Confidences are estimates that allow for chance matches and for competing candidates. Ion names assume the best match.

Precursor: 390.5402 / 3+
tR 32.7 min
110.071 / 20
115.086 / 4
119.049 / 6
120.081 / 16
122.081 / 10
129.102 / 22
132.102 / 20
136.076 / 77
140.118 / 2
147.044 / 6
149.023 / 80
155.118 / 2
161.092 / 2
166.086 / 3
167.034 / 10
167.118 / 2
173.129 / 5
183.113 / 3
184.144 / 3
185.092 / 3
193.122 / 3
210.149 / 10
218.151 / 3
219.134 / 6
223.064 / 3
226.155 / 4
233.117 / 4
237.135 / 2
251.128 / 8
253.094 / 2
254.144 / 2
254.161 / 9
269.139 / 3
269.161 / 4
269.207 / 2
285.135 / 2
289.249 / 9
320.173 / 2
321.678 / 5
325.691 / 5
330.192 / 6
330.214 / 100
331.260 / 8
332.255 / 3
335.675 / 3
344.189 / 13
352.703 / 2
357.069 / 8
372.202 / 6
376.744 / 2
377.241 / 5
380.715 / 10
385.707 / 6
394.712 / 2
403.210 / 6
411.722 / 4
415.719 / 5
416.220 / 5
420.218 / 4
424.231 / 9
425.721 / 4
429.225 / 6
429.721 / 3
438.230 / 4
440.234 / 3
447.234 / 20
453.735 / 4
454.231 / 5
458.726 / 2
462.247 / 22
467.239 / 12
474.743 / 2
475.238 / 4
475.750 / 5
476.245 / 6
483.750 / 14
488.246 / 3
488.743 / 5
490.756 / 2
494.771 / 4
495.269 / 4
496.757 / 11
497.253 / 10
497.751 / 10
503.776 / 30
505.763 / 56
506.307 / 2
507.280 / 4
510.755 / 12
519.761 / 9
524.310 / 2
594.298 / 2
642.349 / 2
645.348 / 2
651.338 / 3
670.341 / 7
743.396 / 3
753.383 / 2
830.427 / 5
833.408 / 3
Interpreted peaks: 132.102 [y1+ +L], 219.134 [y2+ +S], 503.776 [y8++], 344.189 [b5++], 425.721 [b6++ +Y], 476.245 [b7++ +T], 519.761 [b8++ +S], 494.771 [y8-H2O++], 670.341 [b5-NH3+], 335.675 [b5-NH3++], 833.408 [b6-NH3+], 467.239 [b7-H2O++], 510.755 [b8-H2O++], 524.310 [int(PRNR)], 136.076 [Y immonium], 495.269 [y8-H2O++ isotope]
Top hit: YPRNRYTSL
ID confidence: firm
Runners-up: n/a
Mods: none
Precursor error: -0.1 ppm
Matched intensity: 24%
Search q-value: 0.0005
Source protein: Glioma pathogenesis-related protein 1 (GLIPR1, P48060)
Organism: Homo sapiens
Order not shown by the fragments: P2-R5

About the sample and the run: Sample source (organism): Homo sapiens. Tumor tissue or ascites cells lysed in detergent buffer, precleared on Protein A-Sepharose, HLA class I-peptide complexes immunoaffinity-enriched, peptides eluted with 1% TFA and C18 stage-tip purified; LC-MS/MS on Orbitrap Eclipse, searched against RNA-seq-derived noncoding database. Sample details: clinical group: metastatic ovarian cancer; extract: HLA class I immunopeptidome. There was no protease digestion in this experiment. Precursors were fragmented using HCD; instrument: Orbitrap Eclipse.